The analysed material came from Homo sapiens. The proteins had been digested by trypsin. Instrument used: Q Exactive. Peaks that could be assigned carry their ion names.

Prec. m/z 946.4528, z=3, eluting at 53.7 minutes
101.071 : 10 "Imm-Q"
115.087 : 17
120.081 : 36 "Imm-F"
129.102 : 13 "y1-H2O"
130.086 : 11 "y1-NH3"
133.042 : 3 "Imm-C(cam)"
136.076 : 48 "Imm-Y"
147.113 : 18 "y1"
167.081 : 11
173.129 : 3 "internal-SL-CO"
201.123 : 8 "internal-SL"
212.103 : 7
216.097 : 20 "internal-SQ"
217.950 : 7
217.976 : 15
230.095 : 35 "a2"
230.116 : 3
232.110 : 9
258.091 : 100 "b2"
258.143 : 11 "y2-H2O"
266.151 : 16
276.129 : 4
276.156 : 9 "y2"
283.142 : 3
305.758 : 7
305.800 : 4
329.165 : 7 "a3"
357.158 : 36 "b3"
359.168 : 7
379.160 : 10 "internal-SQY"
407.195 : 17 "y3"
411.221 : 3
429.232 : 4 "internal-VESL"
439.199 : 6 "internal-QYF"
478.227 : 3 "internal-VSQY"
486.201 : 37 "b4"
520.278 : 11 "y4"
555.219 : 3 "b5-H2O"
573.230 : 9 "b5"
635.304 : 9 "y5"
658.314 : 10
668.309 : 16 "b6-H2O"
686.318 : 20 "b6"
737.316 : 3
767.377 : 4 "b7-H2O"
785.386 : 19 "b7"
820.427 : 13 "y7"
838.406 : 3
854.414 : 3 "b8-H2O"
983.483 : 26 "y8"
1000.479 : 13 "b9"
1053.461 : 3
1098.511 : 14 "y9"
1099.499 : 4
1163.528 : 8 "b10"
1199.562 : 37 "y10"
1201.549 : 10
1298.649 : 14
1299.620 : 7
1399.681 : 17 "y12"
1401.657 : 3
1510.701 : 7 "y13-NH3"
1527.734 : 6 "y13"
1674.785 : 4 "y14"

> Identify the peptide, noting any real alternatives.
PC[+57.0215]VESLVSQYFQTVTDYGKDLMEK
Match confidence: 0.99

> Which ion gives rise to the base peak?
m/z: 258.091 | Ion: b2 | Description: the first 2 residues (PC), charge 1+

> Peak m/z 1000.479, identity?
What appears at m/z 1000.479 is b9, namely the first 9 residues (PCVESLVSQ), charge 1+.